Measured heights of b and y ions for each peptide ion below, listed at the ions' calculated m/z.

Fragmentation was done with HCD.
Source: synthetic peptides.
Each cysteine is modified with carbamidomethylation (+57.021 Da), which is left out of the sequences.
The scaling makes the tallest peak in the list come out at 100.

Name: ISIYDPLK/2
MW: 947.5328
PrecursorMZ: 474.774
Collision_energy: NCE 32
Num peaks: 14
147.113 12 y1
201.123 24 b2
260.197 6 y2
314.207 1 b3
318.174 1 y5^2+
357.250 100 y3
374.716 1 y6^2+
418.232 1 y7^2+
472.277 15 y4
592.298 1 b5
635.340 29 y5
689.350 2 b6
748.424 30 y6
835.456 67 y7

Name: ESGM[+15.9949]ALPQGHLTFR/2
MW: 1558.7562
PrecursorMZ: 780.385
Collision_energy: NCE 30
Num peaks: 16
175.119 12 y1
217.082 1 b2
274.103 1 b3
423.235 5 y3
478.259 10 y8^2+
492.176 9 b5
534.801 1 y9^2+
536.319 5 y4
605.260 5 b6
672.348 1 y12^2+
673.378 2 y5
730.399 7 y6
858.458 2 y7
955.511 100 y8
1068.595 10 y9
1139.632 6 y10

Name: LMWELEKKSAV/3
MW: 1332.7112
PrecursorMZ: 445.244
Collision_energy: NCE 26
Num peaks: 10
118.086 15 y1
245.132 7 b2
404.250 6 y4
452.261 6 y8^2+
532.345 7 y5
545.301 100 y9^2+
610.821 80 y10^2+
661.388 9 y6
774.472 17 y7
903.515 15 y8

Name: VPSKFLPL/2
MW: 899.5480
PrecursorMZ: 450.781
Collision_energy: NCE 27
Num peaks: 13
132.102 1 y1
197.128 4 b2
229.155 36 y2
284.160 1 b3
342.239 2 y3
385.234 2 b7^2+
401.247 100 y7^2+
412.255 1 b4
559.324 1 b5
617.402 2 y5
672.408 10 b6
704.434 12 y6
801.487 13 y7

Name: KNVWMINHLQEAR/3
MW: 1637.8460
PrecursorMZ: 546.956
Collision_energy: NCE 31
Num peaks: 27
175.119 22 y1
243.145 10 b2
246.156 61 y2
342.214 17 b3
375.199 19 y3
377.204 32 y6^2+
434.225 18 y7^2+
490.767 29 y8^2+
503.257 84 y4
512.263 27 b8^2+
528.293 4 b4
556.287 45 y9^2+
568.805 3 b9^2+
616.341 88 y5
649.327 100 y10^2+
659.333 15 b5
697.356 4 b11^2+
698.861 42 y11^2+
753.400 39 y6
755.883 57 y12^2+
772.417 8 b6
867.443 68 y7
886.460 16 b7
980.527 41 y8
1023.519 8 b8
1111.568 27 y9
1297.647 14 y10

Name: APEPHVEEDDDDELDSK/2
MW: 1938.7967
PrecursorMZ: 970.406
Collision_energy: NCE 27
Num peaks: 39
147.113 3 y1
169.097 4 b2
234.145 24 y2
298.140 5 b3
349.172 8 y3
395.193 1 b4
462.256 6 y4
532.251 5 b5
591.298 9 y5
631.320 11 b6
675.260 2 b12^2+
706.325 6 y6
739.781 2 b13^2+
760.362 4 b7
773.313 10 y13^2+
796.323 1 b14^2+
821.352 6 y7
821.839 100 y14^2+
853.837 4 b15^2+
886.361 10 y15^2+
889.405 3 b8
897.353 2 b16^2+
934.887 11 y16^2+
936.379 6 y8
1004.432 5 b9
1051.406 5 y9
1119.459 4 b10
1180.449 6 y10
1234.486 6 b11
1309.491 16 y11
1349.513 7 b12
1408.560 13 y12
1478.555 5 b13
1545.619 4 y13
1591.639 6 b14
1642.672 8 y14
1706.666 13 b15
1771.714 2 y15
1793.698 1 b16

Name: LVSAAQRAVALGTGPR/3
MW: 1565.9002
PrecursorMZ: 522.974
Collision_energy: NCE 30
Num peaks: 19
175.119 1 y1
213.160 10 b2
300.192 1 b3
329.193 1 y3
399.235 1 b8^2+
430.241 1 y4
448.769 1 b9^2+
487.262 5 y5
499.299 1 y10^2+
563.328 2 y11^2+
598.847 6 y12^2+
600.346 2 y6
634.365 5 y13^2+
671.383 3 y7
677.881 100 y14^2+
727.415 9 y15^2+
770.452 1 y8
841.489 1 y9
967.568 1 b10

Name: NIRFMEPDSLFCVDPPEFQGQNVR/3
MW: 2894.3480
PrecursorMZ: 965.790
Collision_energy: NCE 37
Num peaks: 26
175.119 12 y1
228.134 3 b2
274.187 3 y2
384.235 8 b3
388.230 4 y3
502.237 3 b8^2+
516.289 3 y4
537.770 12 y9^2+
545.753 5 b9^2+
573.310 19 y5
586.296 37 y10^2+
602.295 3 b10^2+
662.344 7 b5
701.369 10 y6
791.387 42 b6
848.437 31 y7
977.480 11 y8
1003.467 31 b8
1004.465 15 y17^2+
1074.533 36 y9
1090.499 19 b9
1171.585 100 y10
1203.583 12 b10
1286.612 5 y11
1350.651 10 b11
1724.777 8 b14